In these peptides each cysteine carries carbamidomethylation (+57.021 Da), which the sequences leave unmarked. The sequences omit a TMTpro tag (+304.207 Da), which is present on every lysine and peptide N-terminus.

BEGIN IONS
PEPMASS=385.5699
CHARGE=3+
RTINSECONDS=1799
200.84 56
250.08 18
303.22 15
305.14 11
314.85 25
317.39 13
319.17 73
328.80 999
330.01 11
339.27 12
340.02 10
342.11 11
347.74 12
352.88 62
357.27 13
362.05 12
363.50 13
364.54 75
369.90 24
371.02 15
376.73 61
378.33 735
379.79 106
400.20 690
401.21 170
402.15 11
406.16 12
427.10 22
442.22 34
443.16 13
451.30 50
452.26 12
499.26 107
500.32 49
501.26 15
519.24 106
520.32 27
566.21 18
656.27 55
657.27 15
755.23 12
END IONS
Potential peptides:
#1 TIHVPAGR, 0.99
Formula: C45[13C]7H88N14[15N]2O13 | Calculated monoisotopic mass: 1153.6892 Da | Mass error: -1.2 ppm | Explained intensity: 81% | Source protein: Titin (TTN, Q8WZ42) | Residues: 30674-30681 | Observed mass: 1153.688 Da | Order not shown by the fragments: T1-I2, P5-R8
Fragment ions: 328.80: b3++, 378.33: b4++ or a1, 400.20: y4, 401.21: y4 13C, 499.26: y5, 519.24: b2, 379.79: prec-H2O+++, 200.84: y4++, 656.27: b3, 520.32: b2 13C, 657.27: b3 13C

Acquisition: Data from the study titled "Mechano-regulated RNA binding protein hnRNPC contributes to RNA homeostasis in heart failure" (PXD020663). Organism(s): Homo sapiens. Digestion protease: trypsin. Instrument: Orbitrap Fusion Lumos (fragmentation by CID). Fragment masses are of low resolution, good to about 0.5 m/z.